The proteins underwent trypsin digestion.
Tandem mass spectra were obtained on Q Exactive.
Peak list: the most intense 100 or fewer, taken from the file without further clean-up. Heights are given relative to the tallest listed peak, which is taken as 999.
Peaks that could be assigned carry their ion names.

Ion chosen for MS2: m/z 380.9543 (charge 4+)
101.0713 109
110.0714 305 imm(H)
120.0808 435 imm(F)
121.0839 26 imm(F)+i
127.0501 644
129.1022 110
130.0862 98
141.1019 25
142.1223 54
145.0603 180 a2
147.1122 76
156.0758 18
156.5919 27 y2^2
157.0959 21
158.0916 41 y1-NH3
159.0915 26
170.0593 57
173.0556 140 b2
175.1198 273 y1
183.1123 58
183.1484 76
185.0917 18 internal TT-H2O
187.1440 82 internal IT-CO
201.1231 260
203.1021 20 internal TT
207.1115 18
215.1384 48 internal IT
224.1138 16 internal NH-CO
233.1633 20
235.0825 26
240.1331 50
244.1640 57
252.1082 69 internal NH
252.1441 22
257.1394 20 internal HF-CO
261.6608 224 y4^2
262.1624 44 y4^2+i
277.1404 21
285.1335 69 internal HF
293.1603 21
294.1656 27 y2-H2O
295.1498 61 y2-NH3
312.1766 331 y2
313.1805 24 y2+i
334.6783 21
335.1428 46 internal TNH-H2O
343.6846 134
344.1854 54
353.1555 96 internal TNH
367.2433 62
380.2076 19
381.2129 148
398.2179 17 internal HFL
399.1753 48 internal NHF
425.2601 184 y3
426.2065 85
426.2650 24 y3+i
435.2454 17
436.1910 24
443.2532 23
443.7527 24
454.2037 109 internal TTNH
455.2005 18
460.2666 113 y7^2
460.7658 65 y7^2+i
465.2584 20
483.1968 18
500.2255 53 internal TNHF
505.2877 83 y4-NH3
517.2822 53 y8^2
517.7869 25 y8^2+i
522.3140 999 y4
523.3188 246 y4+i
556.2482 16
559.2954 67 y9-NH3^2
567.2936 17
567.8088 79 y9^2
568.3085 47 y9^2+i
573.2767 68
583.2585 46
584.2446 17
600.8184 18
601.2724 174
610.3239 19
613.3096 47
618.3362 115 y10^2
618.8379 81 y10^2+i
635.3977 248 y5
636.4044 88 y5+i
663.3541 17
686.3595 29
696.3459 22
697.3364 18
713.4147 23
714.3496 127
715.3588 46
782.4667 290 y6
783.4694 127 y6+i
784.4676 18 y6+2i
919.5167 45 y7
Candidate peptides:
#1 GDITTNHFLPIHR: 99%
Modified residues: none
Intensity explained: 64%
Cleavages seen: 11 of 12
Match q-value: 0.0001